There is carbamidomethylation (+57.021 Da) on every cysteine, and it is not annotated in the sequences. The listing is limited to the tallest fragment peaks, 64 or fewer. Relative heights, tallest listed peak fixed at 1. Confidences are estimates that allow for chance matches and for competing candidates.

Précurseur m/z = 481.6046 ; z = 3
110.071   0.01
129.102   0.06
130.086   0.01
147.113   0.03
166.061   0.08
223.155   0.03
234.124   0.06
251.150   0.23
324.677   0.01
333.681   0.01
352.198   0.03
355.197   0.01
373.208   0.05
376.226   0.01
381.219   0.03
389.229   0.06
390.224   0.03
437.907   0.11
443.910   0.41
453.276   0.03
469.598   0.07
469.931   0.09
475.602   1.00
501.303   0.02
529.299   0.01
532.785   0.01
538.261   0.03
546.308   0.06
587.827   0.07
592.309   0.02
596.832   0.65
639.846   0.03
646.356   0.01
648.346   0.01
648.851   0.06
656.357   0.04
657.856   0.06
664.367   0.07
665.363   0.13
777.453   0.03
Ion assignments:
ion	m/z
immonium H	110.071
y1-H2O	129.102
y1-NH3	130.086
y1	147.113
a2	223.155
b2	251.150
b6-H2O++	324.677
b6++	333.681
b3	352.198
y3-H2O	355.197
y3	373.208
b7-H2O++	381.219
y6++	389.229
b7++	390.224
y11+++	443.910
y7++	453.276
parent-H2O+++	475.602
y4	501.303
b5	538.261
y9++	546.308
y10-H2O++	587.827
y10++	596.832
b11-H2O++	639.846
y5-H2O	646.356
b6-H2O	648.346
b11++	648.851
y11-H2O++	656.357
y5	664.367
y11++	665.363
y6	777.453
Suggested sequence: IHTGEKLYKPEK - secure
Molecular formula: C66H107N17O19
Theoretical neutral mass: 1441.7929 Da
Precursor mass error: -0.7 ppm
Intensity explained: 87%
Precursor neutral mass: 1441.792 Da

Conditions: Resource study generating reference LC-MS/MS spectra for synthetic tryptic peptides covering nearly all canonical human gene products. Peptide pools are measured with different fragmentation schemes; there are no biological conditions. The sample: run type: standard. Dissociation method: HCD. Source: synthetic peptides.